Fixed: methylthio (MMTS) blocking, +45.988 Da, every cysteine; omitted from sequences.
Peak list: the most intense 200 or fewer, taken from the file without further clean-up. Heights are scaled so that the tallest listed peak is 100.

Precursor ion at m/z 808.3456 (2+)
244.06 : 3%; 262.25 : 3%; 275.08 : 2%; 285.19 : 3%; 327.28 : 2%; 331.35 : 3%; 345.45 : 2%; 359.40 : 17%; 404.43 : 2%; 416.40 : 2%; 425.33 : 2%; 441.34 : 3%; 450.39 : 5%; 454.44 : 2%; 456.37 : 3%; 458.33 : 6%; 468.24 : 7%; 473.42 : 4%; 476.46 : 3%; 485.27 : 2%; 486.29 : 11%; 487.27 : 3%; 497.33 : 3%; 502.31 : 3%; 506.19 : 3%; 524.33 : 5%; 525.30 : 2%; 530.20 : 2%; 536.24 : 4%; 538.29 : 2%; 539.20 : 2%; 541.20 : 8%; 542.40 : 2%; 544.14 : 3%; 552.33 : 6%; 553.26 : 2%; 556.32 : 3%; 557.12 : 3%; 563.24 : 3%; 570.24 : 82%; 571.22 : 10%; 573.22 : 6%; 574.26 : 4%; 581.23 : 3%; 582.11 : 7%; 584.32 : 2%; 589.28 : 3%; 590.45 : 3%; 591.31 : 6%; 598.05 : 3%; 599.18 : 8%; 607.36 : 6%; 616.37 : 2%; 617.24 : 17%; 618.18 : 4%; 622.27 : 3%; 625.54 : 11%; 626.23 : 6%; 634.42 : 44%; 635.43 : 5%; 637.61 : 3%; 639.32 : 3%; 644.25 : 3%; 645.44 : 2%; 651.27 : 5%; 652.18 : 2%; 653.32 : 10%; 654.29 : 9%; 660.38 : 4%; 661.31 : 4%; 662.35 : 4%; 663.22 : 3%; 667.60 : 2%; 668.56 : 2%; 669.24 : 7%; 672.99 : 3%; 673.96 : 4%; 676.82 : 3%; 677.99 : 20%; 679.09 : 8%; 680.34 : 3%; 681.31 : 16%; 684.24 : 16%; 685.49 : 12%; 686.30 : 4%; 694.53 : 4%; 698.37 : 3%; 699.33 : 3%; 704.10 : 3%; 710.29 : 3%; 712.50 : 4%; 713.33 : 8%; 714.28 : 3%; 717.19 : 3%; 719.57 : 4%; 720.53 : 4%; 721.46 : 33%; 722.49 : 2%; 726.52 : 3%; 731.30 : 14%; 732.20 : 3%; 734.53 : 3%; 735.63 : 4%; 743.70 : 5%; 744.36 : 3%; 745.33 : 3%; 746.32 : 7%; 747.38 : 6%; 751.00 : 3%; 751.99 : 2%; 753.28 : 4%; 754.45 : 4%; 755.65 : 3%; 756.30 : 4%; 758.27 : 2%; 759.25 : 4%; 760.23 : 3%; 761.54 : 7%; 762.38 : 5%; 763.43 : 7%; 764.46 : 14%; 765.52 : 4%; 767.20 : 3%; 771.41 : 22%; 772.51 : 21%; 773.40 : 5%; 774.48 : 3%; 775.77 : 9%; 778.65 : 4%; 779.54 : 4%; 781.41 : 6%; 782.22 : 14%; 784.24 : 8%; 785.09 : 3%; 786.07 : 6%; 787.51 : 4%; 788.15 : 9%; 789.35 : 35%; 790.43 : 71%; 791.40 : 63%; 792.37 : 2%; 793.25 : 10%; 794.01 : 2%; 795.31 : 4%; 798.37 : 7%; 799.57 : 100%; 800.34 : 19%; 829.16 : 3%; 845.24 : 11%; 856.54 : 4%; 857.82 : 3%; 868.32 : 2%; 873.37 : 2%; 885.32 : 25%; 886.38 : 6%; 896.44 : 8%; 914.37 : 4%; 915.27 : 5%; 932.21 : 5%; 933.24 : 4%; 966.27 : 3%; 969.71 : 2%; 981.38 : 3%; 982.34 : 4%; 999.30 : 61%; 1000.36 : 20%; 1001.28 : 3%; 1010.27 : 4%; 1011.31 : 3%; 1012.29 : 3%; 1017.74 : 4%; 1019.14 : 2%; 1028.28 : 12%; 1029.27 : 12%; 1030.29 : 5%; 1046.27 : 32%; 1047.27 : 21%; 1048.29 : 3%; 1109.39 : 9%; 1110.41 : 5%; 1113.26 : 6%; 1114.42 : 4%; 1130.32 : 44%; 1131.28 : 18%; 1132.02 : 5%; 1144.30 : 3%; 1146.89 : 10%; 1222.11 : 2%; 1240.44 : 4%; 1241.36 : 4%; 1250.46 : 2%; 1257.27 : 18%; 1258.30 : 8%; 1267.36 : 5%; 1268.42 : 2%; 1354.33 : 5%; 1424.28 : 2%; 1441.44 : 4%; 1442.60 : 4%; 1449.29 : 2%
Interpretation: SSSSHMNNSNPNPSR [99%]
PTMs: none
Chemical formula: C61H98N24O26S
Theoretical neutral mass: 1614.6805 Da
Intensity explained: 42%
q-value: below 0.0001
Organism: Bemisia tabaci
Precursor neutral mass: 1614.677 Da
Order taken from the database: P11-N12, P13-R15
Peak identities:
799.57 precursor-H2O^2+
570.24 y5
999.30 y9
634.42 y11^2+
1130.32 y10
721.46 y13^2+ or b14^2+
1046.27 b10
885.32 y8
771.41 y7
1047.27 b10 13C
1000.36 y9 13C
677.99 y12^2+ or b13^2+
1257.27 b12
1131.28 y10 13C
617.24 b6
684.24 y6
731.30 b7
1028.28 b10-H2O
486.29 b5
845.24 b8
571.22 y5 13C
599.18 b6-H2O
1258.30 b12 13C
886.38 y8 13C
932.21 b9
915.27 b9-NH3
618.18 b6 13C
732.20 b7 13C
487.27 b5 13C

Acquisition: The material is from Bemisia tabaci. The proteins were cleaved with trypsin. Measured on LTQ Orbitrap Velos. Fragments were measured at unit resolution, so match them within 0.5 m/z.